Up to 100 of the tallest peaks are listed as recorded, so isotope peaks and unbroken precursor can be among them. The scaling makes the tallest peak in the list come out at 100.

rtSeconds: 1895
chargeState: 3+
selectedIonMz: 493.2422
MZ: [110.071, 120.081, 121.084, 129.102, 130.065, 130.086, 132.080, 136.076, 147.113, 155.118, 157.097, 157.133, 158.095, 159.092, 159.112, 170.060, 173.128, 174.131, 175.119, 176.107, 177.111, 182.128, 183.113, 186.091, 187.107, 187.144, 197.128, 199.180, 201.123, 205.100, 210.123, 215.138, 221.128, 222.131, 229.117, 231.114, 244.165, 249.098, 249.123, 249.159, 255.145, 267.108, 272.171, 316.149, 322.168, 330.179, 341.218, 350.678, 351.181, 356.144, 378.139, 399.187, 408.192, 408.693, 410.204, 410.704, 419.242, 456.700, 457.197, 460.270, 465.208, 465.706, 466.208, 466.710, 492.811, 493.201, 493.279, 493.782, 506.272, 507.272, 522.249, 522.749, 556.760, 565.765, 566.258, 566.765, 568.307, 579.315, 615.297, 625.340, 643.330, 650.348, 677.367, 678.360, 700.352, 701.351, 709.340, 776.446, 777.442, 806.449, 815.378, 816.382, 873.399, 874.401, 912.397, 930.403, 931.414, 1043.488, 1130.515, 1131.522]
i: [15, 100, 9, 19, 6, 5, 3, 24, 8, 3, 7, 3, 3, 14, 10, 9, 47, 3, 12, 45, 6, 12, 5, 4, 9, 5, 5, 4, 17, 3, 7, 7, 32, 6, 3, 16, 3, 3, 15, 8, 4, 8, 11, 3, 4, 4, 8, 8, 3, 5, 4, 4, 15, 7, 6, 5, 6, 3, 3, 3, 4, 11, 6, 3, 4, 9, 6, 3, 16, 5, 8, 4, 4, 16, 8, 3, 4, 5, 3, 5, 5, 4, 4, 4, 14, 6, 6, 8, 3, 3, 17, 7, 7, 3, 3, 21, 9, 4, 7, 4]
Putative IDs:
#1 FTVSLDN[+0.9840]GHSFPR (confidence 0.99)
Modified residues: deamidation on N7; Elemental formula: C66H96N18O21; Monoisotopic mass: 1476.6997 Da; Error: +3.4 ppm; Share of listed intensity explained: 62%; Protein's organism: Homo sapiens; Observed mass: 1476.705 Da
Peaks accounted for: 175.119 [y1+], 272.171 [y2+], 419.242 [y3+], 210.123 [y3++], 506.272 [y4+], 643.330 [y5+], 322.168 [y5++], 700.352 [y6+], 350.678 [y6++], 815.378 [y7+], 408.192 [y7++], 930.403 [y8+], 465.706 [y8++], 1043.488 [y9+], 522.249 [y9++], 1130.515 [y10+], 565.765 [y10++], 615.297 [y11++], 249.123 [b2+], 158.095 [y1-NH3+], 255.145 [y2-NH3+], 399.187 [y7-H2O++], 912.397 [y8-H2O+], 456.700 [y8-H2O++], 457.197 [y8-NH3++], 556.760 [y10-H2O++], 231.114 [b2-H2O+], 330.179 [b3-H2O+], 221.128 [a2+], 159.112 [internal VS-CO], 173.128 [internal TV-CO], 183.113 [internal TV-H2O], 187.107 [internal VS], 201.123 [internal TV], 229.117 [internal LD], 316.149 [internal SLD], 110.071 [imm. H], 120.081 [imm. F], 121.084 [imm. F 13C], 174.131 [internal TV-CO 13C], 222.131 [a2+ 13C], 351.181 [y6++ 13C], 408.693 [y7++ 13C], 466.208 [y8++ 13C], 466.710 [y8++ 13C2], 507.272 [y4+ 13C], 522.749 [y9++ 13C], 701.351 [y6+ 13C], 816.382 [y7+ 13C], 931.414 [y8+ 13C], 1131.522 [y10+ 13C]

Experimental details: This one is from Homo sapiens. Conditions of this sample: material: urine; clinical group: healthy; extract: protein fraction (ultrafiltration retentate, digested); fraction: fraction 6; method: LC-MS/MS, Q Exactive. Frag. method: HCD.